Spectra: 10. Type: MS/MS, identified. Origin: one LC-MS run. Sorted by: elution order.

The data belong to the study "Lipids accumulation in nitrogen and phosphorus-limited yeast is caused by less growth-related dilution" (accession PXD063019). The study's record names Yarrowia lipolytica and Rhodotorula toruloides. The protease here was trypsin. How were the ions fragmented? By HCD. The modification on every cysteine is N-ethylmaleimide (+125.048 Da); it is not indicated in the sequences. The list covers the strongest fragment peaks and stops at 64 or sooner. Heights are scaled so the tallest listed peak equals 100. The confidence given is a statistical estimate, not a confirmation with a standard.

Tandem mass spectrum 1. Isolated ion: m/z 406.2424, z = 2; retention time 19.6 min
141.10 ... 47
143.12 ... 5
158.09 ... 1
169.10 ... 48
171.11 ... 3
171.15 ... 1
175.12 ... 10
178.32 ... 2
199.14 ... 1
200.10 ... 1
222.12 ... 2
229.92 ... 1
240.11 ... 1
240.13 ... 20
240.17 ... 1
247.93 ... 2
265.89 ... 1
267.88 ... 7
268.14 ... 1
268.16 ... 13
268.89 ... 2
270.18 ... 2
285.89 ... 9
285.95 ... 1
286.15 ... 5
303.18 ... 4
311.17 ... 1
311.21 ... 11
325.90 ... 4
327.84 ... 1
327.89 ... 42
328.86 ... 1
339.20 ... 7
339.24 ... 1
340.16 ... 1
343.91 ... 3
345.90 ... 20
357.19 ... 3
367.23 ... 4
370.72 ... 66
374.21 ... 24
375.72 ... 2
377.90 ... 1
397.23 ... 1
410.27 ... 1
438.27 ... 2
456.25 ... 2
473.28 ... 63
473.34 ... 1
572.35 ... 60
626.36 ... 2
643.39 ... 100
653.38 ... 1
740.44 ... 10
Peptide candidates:
  APAVVAQR (high, 99%)
Assigned peaks:
141.10	a2
143.12	internal AV-CO
158.09	y1-NH3
169.10	b2
171.11	internal AV
171.15	internal VV-CO
175.12	y1
199.14	internal VV
200.10	internal AQ
222.12	b3-H2O
240.13	b3
268.16	internal PAV
270.18	internal AVV
286.15	y2-NH3
303.18	y2
311.21	a4
339.20	b4
357.19	y3-NH3
367.23	internal PAVV
370.72	y7²⁺
374.21	y3
397.23	prec-H2O²⁺
410.27	a5
438.27	b5
456.25	y4-NH3
473.28	y4
572.35	y5
626.36	y6-NH3
643.39	y6
740.44	y7

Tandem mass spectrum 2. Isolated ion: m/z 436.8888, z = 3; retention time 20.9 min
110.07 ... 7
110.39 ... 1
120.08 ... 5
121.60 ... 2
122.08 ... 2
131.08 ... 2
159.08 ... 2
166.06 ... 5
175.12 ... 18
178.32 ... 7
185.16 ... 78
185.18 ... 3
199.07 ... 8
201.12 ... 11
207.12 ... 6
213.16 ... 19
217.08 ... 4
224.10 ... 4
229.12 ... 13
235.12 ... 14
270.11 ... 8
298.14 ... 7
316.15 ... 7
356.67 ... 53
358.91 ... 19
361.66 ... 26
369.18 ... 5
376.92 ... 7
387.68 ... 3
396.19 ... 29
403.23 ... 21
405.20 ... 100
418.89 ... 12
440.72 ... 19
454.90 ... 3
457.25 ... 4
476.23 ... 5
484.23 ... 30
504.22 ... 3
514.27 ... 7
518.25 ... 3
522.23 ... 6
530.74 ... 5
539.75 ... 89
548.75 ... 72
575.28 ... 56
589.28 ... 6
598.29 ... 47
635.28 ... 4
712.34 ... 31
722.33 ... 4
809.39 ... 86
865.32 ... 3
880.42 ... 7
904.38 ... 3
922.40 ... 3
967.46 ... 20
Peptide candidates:
  IVESAPHGDVER (high, 99%)
Assigned peaks:
110.07	imm. H
131.08	internal SA-CO
159.08	internal SA
175.12	y1
185.16	a2
199.07	internal ES-H2O
201.12	internal VE-CO
207.12	internal PH-CO
213.16	b2
217.08	internal ES
229.12	internal VE
235.12	internal PH
298.14	internal VES-H2O
316.15	internal VES
356.67	y6²⁺
396.19	y7-H2O²⁺
403.23	y3
405.20	y7²⁺
440.72	y8²⁺
484.23	y9²⁺
518.25	y4
539.75	y10-H2O²⁺
548.75	y10²⁺
575.28	y5
589.28	y11-H2O²⁺
598.29	y11²⁺
635.28	internal PHGDVE
712.34	y6
809.39	y7
967.46	y9

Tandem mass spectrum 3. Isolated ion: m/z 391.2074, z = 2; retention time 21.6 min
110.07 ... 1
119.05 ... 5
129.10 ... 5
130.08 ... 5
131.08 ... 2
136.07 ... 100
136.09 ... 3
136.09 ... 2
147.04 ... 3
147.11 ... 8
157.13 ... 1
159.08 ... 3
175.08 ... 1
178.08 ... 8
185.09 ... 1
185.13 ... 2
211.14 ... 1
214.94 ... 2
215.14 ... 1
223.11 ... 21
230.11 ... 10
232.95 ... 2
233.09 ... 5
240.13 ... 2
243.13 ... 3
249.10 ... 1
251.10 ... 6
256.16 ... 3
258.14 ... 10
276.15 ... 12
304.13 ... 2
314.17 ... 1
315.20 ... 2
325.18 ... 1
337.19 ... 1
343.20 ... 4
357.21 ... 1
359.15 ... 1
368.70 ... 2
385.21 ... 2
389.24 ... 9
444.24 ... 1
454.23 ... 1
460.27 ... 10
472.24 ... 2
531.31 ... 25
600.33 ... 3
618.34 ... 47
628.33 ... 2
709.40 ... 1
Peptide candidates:
  YSAALEK (high, 99%)
Assigned peaks:
129.10	y1-H2O
130.08	y1-NH3
131.08	internal SA-CO
136.07	imm. Y
147.11	y1
157.13	internal AL-CO
159.08	internal SA
185.13	internal AL
215.14	internal LE-CO
223.11	a2
230.11	internal SAA
233.09	b2-H2O
243.13	internal LE
251.10	b2
256.16	internal AAL
258.14	y2-H2O
276.15	y2
304.13	b3-H2O
314.17	internal ALE
343.20	internal SAAL
385.21	internal AALE
389.24	y3
460.27	y4
531.31	y5
600.33	y6-H2O
618.34	y6

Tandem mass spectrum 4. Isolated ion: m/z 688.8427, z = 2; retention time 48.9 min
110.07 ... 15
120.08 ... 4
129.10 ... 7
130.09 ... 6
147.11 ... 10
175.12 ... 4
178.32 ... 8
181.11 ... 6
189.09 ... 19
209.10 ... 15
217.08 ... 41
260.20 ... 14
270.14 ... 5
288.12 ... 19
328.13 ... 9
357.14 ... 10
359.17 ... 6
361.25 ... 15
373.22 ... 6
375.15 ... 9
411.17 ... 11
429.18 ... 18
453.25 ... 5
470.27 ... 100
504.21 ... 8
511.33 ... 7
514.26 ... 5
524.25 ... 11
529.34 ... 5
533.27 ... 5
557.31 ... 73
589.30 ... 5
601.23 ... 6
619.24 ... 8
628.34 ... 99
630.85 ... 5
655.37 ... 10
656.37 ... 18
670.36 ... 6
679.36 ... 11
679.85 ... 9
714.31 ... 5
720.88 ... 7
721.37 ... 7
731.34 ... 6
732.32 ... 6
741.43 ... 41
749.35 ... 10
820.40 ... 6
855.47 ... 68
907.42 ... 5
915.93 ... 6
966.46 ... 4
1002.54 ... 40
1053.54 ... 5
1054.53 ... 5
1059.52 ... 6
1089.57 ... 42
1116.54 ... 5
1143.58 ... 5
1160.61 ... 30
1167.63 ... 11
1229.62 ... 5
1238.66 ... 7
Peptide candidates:
  SEASFNLASPPTR (high, 99%)
Assigned peaks:
120.08	imm. F
175.12	y1
189.09	a2
217.08	b2
288.12	b3
357.14	b4-H2O
373.22	y3
375.15	b4
453.25	y4-NH3
470.27	y4
504.21	b5-H2O
557.31	y5
619.24	b6-NH3
628.34	y6
679.85	prec-H2O²⁺
731.34	b7-H2O
732.32	b7-NH3
741.43	y7
749.35	b7
855.47	y8
907.42	b9
1002.54	y9
1089.57	y10
1143.58	y11-NH3
1160.61	y11

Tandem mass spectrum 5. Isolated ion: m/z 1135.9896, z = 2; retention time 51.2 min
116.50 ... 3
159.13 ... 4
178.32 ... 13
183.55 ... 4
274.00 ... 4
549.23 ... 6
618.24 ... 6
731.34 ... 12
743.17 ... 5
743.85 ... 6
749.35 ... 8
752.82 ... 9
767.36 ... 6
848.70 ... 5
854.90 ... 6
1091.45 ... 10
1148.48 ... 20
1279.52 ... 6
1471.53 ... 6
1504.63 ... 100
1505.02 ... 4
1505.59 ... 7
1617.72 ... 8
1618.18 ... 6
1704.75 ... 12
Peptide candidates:
  TGGSTYSLPQMGGGGGGGEDMQAR (fairly high, 90%)
Assigned peaks:
549.23	b6-H2O
749.35	b8-H2O
752.82	y16²⁺
767.36	b8
1091.45	y12
1148.48	y13
1279.52	y14
1504.63	y16
1617.72	y17
1704.75	y18

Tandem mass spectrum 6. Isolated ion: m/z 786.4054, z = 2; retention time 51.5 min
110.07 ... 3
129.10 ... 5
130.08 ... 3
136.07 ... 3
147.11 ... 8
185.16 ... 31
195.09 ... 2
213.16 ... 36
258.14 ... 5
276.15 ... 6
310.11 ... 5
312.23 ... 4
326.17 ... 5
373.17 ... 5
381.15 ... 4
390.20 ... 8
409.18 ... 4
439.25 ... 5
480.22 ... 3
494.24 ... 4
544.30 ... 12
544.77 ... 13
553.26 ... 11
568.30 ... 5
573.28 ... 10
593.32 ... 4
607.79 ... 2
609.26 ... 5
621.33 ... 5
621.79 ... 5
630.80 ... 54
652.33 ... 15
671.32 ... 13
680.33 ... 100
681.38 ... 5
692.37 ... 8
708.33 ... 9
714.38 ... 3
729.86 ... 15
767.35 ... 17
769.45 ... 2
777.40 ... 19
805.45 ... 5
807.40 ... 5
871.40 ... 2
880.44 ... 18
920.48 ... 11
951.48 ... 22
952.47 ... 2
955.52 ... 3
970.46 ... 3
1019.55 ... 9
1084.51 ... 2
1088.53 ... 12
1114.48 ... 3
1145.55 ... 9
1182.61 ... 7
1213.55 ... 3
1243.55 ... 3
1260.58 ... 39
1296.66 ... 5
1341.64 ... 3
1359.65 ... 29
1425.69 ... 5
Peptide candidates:
  LVVDGHAIDVYNEK (high, 99%)
Assigned peaks:
110.07	imm. H
129.10	y1-H2O
130.08	y1-NH3
136.07	imm. Y
147.11	y1
185.16	a2
195.09	internal GH
213.16	b2
258.14	y2-H2O
276.15	y2
310.11	internal DGH
312.23	b3
373.17	y3-NH3
381.15	internal DGHA
390.20	y3
409.18	internal VDGH
544.77	y9²⁺
553.26	y4
573.28	y10²⁺
621.33	b6
621.79	y11-H2O²⁺
630.80	y11²⁺
652.33	y5
671.32	y12-H2O²⁺
680.33	y12²⁺
692.37	b7
729.86	y13²⁺
767.35	y6
777.40	prec-H2O²⁺
805.45	b8
880.44	y7
920.48	b9
951.48	y8
1019.55	b10
1088.53	y9
1145.55	y10
1182.61	b11
1243.55	y11-NH3
1260.58	y11
1296.66	b12
1341.64	y12-H2O
1359.65	y12
1425.69	b13

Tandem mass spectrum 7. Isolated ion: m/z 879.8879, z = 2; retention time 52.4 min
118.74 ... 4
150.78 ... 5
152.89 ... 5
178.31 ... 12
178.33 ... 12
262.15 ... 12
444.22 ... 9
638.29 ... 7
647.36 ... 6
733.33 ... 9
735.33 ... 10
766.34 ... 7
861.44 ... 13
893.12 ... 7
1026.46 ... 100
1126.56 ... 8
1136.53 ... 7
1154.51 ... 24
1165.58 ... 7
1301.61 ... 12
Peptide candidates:
  SDSPAFQPYQGGFDSR (fairly high, 90%)
Assigned peaks:
262.15	y2
444.22	internal PAFQ
638.29	y6
735.33	y13²⁺
766.34	y7
1026.46	y9
1136.53	y10-H2O
1154.51	y10
1301.61	y11

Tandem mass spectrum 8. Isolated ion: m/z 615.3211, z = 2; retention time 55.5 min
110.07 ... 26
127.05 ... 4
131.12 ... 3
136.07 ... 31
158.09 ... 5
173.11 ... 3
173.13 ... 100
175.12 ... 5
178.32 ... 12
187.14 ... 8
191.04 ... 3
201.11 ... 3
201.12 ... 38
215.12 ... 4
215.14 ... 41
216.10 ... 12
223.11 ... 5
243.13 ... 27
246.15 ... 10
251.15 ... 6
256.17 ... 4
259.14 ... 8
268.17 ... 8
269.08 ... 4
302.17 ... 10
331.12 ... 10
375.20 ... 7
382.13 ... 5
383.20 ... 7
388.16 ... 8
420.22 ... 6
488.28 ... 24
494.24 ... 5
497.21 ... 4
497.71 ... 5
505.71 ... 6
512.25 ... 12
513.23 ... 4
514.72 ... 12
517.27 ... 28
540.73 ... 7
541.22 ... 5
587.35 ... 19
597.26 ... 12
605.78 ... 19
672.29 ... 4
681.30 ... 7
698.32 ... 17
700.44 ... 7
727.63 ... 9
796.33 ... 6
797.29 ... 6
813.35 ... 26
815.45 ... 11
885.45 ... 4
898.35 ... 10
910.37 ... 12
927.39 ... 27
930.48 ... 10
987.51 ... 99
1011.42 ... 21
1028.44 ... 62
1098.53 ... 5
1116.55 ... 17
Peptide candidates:
  LEGDDLVLEAR (high, 99%)
Assigned peaks:
158.09	y1-NH3
175.12	y1
215.14	a2
243.13	b2
246.15	y2
375.20	y3
488.28	y4
587.35	y5
700.44	y6
815.45	y7
930.48	y8
987.51	y9
1098.53	y10-H2O
1116.55	y10

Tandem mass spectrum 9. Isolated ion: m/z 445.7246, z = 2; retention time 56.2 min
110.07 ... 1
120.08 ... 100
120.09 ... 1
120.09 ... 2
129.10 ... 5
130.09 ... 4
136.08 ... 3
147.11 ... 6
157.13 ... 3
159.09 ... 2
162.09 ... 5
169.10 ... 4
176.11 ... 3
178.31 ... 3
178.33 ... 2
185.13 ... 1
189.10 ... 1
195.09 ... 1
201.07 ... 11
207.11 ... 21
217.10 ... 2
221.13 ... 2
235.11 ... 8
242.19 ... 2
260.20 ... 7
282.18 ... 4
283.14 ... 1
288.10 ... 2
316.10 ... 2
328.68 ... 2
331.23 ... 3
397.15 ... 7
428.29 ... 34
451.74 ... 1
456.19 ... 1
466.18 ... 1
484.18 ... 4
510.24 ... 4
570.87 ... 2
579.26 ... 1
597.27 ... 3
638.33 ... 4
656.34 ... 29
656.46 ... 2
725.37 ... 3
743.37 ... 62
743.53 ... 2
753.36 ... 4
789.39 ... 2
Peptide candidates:
  FSCPALK (high, 99%)
Assigned peaks:
120.08	imm. F
129.10	y1-H2O
130.09	y1-NH3
147.11	y1
157.13	internal AL-CO
169.10	internal PA
185.13	internal AL
207.11	a2
217.10	b2-H2O
235.11	b2
242.19	y2-H2O
260.20	y2
282.18	internal PAL
288.10	internal SC-CO
316.10	internal SC
328.68	y5²⁺
331.23	y3
397.15	internal CPA
428.29	y4
484.18	internal SCPA
510.24	internal CPAL
656.34	y5
725.37	y6-H2O
743.37	y6

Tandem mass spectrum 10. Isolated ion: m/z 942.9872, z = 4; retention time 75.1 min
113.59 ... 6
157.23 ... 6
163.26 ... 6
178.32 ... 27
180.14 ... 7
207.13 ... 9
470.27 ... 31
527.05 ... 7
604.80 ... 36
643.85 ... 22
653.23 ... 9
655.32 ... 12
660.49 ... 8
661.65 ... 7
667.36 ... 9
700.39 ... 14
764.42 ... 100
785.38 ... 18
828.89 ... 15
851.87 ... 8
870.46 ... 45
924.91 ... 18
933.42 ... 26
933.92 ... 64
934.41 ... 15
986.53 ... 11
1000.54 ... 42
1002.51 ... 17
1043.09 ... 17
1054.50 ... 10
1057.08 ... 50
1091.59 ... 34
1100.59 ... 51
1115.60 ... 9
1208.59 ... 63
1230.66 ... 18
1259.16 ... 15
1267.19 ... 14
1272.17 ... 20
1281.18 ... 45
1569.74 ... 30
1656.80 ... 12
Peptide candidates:
  RPARPTAQPVPDLQPDFLISPYTPGPSSTPDPTPR (fairly high, 90%)
Assigned peaks:
470.27	y4
604.80	y12²⁺
643.85	b12²⁺
655.32	y13²⁺
667.36	b18³⁺
700.39	b13²⁺
764.42	b14²⁺
785.38	y15²⁺
828.89	y16²⁺
870.46	b16²⁺
1000.54	b18²⁺
1057.08	b19²⁺
1091.59	b20-H2O²⁺
1100.59	b20²⁺
1208.59	y12
1230.66	b22²⁺
1272.17	b23-H2O²⁺
1281.18	b23²⁺
1569.74	y15
1656.80	y16